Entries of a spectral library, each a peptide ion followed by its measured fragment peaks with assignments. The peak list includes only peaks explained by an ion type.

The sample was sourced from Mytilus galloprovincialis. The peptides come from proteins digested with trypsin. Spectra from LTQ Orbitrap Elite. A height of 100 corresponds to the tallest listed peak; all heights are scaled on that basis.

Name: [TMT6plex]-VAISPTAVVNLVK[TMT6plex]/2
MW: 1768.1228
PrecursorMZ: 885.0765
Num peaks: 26
214.120 5 internal-VN
230.172 100 cleaved tag
252.136 6 internal-PTA-H2O
270.146 11 internal-PTA
301.246 41 a1
329.241 49 b1
357.179 10 internal-SPTA
369.215 13 internal-AISP
372.283 15 a2
376.278 36 y1
400.278 78 b2
475.347 19 y2
485.368 14 a3
513.363 38 b3
588.432 12 y3
600.396 38 b4
702.475 19 y4
780.485 6 b6-H2O
798.496 9 b6
801.544 13 y5
869.534 24 b7
900.616 7 y6
968.601 16 b8
971.649 6 y7
1067.669 7 b9
1169.754 12 y9
Est. probability: 99%

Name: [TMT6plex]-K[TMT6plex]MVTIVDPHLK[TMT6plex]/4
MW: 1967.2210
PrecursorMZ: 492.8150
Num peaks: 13
110.071 60 H immonium
230.172 75 cleaved tag
376.278 76 y1
489.363 99 y2
587.432 5 b1
626.421 62 y3
718.471 12 b2
789.545 15 a3
817.538 22 b3
918.591 48 b4
1003.680 9 a5
1031.677 18 b5
1245.771 100 b7
Est. probability: 99%